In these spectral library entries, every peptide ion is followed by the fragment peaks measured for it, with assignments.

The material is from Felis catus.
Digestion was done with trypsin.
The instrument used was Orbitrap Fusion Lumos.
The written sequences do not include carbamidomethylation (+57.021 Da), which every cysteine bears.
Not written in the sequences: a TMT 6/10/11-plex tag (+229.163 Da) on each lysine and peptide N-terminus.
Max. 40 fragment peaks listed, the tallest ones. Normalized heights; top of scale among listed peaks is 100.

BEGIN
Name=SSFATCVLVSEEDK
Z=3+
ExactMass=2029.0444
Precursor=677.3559
peak|m/z|Rel. Int. (%)|assignment
1|133.0423|13|imm(C(cam))
2|153.0651|6|
3|185.1639|6|
4|189.0860|7|internal-SE-CO
5|217.0809|7|internal-SE
6|230.1693|24|tag ion
7|311.6723|13|
8|353.1911|21|
9|361.7041|9|
10|362.1965|7|
11|376.2745|50|y1
12|387.7015|55|
13|433.2062|20|
14|442.2111|5|
15|446.2410|16|
16|491.3012|35|y2
17|491.7455|7|
18|551.3011|24|b3
19|602.3325|7|y3-H2O
20|620.3433|43|y3
21|622.3376|34|b4
22|705.3745|19|b5-H2O
23|723.3849|29|b5
24|731.3746|7|y4-H2O
25|749.3851|26|y4
26|778.3871|5|
27|792.4059|59|
28|818.4066|9|y5-H2O
29|835.4130|7|
30|836.4167|100|y5
31|855.4199|15|a6
32|865.4051|9|b6-H2O
33|883.4144|73|b6
34|891.4736|11|
35|935.4846|35|y6
36|954.4874|9|a7
37|981.4773|5|
38|982.4822|70|b7
39|1048.5677|14|y7
40|1095.5647|24|b8
END
Confidence: confident, 99%

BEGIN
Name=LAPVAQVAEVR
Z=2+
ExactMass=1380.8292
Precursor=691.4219
peak|m/z|Rel. Int. (%)|assignment
1|175.1184|20|y1
2|230.1697|100|tag ion
3|273.2117|9|
4|274.1870|42|y2
5|301.2067|20|
6|315.2592|26|a1
7|341.2289|8|
8|343.2542|51|b1
9|376.2752|14|
10|386.2960|13|a2
11|414.2912|48|b2
12|448.2754|8|
13|490.3177|22|
14|577.3191|17|
15|610.4130|17|b4
16|659.3821|13|
17|676.3970|16|
18|681.4498|13|b5
19|682.8696|9|
20|706.3619|23|
21|772.4318|8|y7
22|805.4394|15|
23|809.5095|25|b6
24|892.4409|11|
25|908.5772|8|b7
26|934.4838|10|
27|968.5524|83|y9
28|979.6132|9|b8
29|1006.4846|11|
30|1024.4938|11|
31|1039.5896|62|y10
32|1081.5529|19|
33|1108.6566|23|b9
34|1152.6764|13|
35|1223.7100|14|
36|1224.6257|31|
37|1224.7294|14|
38|1226.6335|27|
39|1226.7355|15|
40|1227.7279|18|
END
Confidence: confident, 99%

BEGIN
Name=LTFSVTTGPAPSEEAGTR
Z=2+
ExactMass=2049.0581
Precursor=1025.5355
peak|m/z|Rel. Int. (%)|assignment
1|102.3424|11|
2|104.4157|12|
3|104.8752|12|
4|121.0280|20|
5|138.0545|84|
6|148.9588|17|
7|166.8472|17|
8|168.0651|31|
9|184.9093|21|
10|192.1410|20|
11|204.0864|41|
12|230.1696|100|tag ion
13|274.0905|28|
14|274.1848|22|
15|286.0595|21|
16|290.0324|23|
17|295.0885|22|
18|315.2586|58|a1
19|343.2529|45|b1
20|444.2999|59|b2
21|533.2665|27|y5
22|559.2550|26|
23|591.3677|36|b3
24|604.3500|23|
25|678.4020|71|b4
26|846.3913|26|y8
27|979.5714|32|b7
28|1014.4795|27|y10
29|1016.5311|24|precursor-H2O(2+)
30|1071.5093|52|y11
31|1172.5585|34|y12
32|1204.6809|26|b10
33|1273.5989|70|y13
34|1372.6451|41|y14
35|1707.8251|38|y17
36|1709.1349|28|
END
Confidence: confident, 99%